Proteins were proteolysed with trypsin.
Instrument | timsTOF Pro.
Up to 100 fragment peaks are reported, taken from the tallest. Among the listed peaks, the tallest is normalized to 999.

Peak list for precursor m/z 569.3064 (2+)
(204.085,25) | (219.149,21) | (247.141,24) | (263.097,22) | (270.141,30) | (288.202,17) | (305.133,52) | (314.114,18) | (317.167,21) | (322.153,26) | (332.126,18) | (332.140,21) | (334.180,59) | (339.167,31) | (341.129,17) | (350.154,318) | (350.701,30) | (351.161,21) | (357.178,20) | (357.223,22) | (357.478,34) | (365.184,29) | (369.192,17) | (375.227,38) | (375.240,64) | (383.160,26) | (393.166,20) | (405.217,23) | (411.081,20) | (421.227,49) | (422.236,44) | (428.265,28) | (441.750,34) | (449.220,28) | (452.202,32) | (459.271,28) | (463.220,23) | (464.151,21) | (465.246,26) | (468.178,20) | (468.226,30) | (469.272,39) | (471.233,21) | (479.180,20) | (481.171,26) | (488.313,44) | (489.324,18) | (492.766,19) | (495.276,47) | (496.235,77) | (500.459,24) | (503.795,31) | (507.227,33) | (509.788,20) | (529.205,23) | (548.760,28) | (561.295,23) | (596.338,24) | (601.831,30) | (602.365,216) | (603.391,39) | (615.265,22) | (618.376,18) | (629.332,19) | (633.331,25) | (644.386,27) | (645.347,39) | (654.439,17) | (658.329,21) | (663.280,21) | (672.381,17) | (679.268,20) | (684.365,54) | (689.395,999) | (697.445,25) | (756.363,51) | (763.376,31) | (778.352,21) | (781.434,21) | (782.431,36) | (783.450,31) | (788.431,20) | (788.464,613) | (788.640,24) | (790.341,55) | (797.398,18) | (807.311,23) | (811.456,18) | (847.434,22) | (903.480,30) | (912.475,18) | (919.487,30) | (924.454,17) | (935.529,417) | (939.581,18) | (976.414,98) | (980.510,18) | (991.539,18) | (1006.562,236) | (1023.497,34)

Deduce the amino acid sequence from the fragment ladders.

The neutral mass of the precursor (m/z 569.3064, 2+) is 1136.598 Da.

y series read C-terminus first; origin at water plus a proton (19.018):
y2 288.202: +269.184 = tentatively L/I + R, order unknown
y3 375.240: +87.038 = S
y4 488.313: +113.073 = L/I
y5 602.365: +114.052 = N
y6 689.395: +87.030 = S
y7 788.464: +99.069 = V
y8 935.529: +147.065 = F
y9 1006.562: +71.033 = A
The last y ion falls 131.04 short of MH+, which corresponds to M

With a proton (1.007) as the starting point, the b ladder from the N-terminus reads:
b ion 350.154: +349.147 = tentatively W + Y, order unknown
b ion 449.220: +99.066 = V
b ion 763.376: +314.156 = tentatively K + W, or Q + W, order unknown
What remains between the final b ion and the whole peptide (MH+, less water)? 356.22 = a stretch that the mass alone does not identify

Combined: MAFVSNLS<269.184>. These steps give only the mass of each gap. Each L may be isoleucine.

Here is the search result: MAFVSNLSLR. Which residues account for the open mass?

- LR: calculated 269.185, observed 269.184
Peptide mass: 1136.601 Da (calculated).

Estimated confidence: confident
Labelled peaks: y6 at 689.395, y7 at 788.464, y8 at 935.529, b3 at 350.154, y9 at 1006.562, y5 at 602.365, y3 at 375.240, a4 at 421.227, y9-NH3^2 at 495.276, y4 at 488.313, y9^2 at 503.795, b7 at 763.376, b4 at 449.220, y8-H2O^2 at 459.271, a3 at 322.153, y3-H2O at 357.223, b3-H2O at 332.140, y2 at 288.202